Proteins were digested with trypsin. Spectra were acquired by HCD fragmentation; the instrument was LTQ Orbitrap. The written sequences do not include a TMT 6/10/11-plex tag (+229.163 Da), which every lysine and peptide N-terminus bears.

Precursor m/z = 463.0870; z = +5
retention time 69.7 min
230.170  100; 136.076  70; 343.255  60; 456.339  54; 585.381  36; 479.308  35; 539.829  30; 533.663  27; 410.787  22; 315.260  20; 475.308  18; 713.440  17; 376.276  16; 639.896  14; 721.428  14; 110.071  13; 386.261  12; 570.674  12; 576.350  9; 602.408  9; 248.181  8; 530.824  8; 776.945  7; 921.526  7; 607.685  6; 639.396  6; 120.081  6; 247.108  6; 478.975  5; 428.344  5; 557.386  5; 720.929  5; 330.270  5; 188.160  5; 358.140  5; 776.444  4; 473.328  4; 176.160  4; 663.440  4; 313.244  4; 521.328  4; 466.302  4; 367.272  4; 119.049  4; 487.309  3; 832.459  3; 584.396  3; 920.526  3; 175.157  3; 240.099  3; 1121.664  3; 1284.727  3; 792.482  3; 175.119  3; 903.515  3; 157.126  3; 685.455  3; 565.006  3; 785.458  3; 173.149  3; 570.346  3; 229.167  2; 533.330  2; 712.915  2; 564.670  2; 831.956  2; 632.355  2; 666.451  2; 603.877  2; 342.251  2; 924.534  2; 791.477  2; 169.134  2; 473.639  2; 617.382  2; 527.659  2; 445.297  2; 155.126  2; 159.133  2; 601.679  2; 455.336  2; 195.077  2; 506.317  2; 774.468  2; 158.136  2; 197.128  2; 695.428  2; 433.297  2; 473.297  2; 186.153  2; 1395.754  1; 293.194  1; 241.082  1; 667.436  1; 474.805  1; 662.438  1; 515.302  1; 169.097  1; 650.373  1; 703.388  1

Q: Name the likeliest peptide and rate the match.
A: LLEQYKEESKK [0.99]

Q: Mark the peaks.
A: 230.17 (intact tag); 136.08 (immonium Y); 343.26 (b1+); 456.34 (b2+); 585.38 (b3+); 479.31 (y6+++); 539.83 (y5++); 533.66 (y7+++); 410.79 (y3++); 315.26 (a1+); 475.31 (y4++); 713.44 (b4+); 376.28 (y1+); 576.35 (y8+++); 530.82 (y5-H2O++); 428.34 (a2+); 557.39 (a3+); 521.33 (int YK); 466.30 (y4-H2O++); 367.27 (y2++); 487.31 (int KE); 791.48 (y7-NH3++); 617.38 (b6++); 445.30 (int SK); 695.43 (b4-H2O+); 650.37 (int YKE); 703.39 (int KEES)

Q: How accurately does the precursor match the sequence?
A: The theoretical m/z is 463.0867, which gives an error of +0.7 ppm.

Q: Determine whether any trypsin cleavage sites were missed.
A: The count is 2, after K6 and K10.

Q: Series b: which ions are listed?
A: b1, b2, b3, b4 and b6.